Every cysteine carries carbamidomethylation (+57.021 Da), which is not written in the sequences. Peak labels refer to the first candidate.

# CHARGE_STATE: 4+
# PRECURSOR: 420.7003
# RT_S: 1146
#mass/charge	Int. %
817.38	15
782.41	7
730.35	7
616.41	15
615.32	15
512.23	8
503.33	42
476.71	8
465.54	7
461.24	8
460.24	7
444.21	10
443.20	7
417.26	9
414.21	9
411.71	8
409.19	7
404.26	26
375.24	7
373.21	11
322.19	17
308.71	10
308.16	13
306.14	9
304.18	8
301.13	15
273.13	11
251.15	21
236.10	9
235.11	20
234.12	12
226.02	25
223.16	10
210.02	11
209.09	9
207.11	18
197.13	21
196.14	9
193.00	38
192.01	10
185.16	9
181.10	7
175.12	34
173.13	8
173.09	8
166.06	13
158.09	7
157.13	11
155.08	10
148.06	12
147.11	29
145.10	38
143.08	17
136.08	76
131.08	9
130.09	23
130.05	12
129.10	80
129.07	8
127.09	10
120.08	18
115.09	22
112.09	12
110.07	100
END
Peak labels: 147.11 y1 | 131.08 y2²⁺ | 417.26 y3 | 476.71 y8²⁺ | 512.23 y9²⁺ | 465.54 y12³⁺ | 173.09 b2 | 129.10 y1-H2O | 130.09 y1-NH3 | 615.32 y5-CH4SO | 730.35 y6-CH4SO | 817.38 y7-CH4SO | 155.08 b2-H2O | 145.10 a2 | 306.14 int(YAA) | 322.19 int(ALH) | 414.21 int(LHY) | 443.20 int(HYAA) | 110.07 immonium H | 112.09 immonium R-NH3 | 136.08 immonium Y
Top hit: TALHYAAASDM[Oxidation]DRNK
Match confidence: 0.99
Calculated monoisotopic mass: 1678.7733 Da
Intensity explained: 45%
Protein: Serine/threonine-protein phosphatase 6 regulatory ankyrin repeat subunit B (ANKRD44, Q8N8A2)
Organism: Homo sapiens

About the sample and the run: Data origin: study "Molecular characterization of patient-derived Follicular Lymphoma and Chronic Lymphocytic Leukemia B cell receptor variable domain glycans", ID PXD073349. Sample origin: Homo sapiens. Gel bands reduced (DTT), alkylated (iodoacetamide), in-gel trypsin digestion, optionally followed by endo Glu-C; C18 nanoHPLC (50 cm) coupled to Orbitrap Exploris 480, DDA Top20 HCD with HexNAc oxonium (204.087) triggered stepped-energy MS2. Experimental condition: material: B cell receptor immunoglobulin (gel band); isotype: IgM. The proteins had been digested by trypsin. MS instrument: Orbitrap Exploris 480.